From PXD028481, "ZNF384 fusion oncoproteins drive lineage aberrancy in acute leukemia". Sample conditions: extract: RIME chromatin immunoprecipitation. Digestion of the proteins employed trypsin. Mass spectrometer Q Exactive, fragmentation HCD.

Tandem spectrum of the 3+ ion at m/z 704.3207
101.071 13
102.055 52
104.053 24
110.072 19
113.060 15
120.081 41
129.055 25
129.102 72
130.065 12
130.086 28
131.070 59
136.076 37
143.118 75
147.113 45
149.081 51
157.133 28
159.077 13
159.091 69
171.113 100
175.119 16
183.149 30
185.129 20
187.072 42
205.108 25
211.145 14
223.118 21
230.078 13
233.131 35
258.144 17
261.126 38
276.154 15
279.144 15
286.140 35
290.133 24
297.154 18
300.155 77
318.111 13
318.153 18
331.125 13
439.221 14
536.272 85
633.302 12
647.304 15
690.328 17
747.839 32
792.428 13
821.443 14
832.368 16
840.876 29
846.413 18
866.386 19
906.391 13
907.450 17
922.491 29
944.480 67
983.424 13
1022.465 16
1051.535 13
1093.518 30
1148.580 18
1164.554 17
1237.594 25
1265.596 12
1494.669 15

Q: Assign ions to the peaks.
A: 147.113 [y1], 276.154 [y2], 439.221 [y3], 536.272 [y4], 792.428 [y6], 907.450 [y7], 1022.465 [y8], 1093.518 [y9], 1164.554 [y10], 1265.596 [y11], 633.302 [y11^2], 690.328 [y12^2], 1494.669 [y13], 747.839 [y13^2], 840.876 [y14^2], 906.391 [y15^2], 171.113 [b2], 300.155 [b3], 129.102 [y1-18], 130.086 [y1-17], 258.144 [y2-18], 647.304 [y5-17], 832.368 [y14-17^2], 143.118 [a2], 159.077 [int(GE-28)], 187.072 [int(GE)], 230.078 [int(N(deam)N)], 318.111 [int(GEM)], 331.125 [int(N(deam)NT)], 101.071 [Imm-Q], 102.055 [Imm-E], 104.053 [Imm-M], 136.076 [Imm-Y], 159.091 [Imm-W]

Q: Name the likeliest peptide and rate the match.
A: LGEMWN(deam)NTAADDKQPYEK (high); else LGEMWNN(deam)TAADDKQPYEK (very low)
These differ only in where the modification sits.

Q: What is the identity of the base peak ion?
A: It is b2 at m/z 171.113: the first 2 residues (LG), charge 1+.

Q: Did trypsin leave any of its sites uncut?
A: 1 altogether: after K13.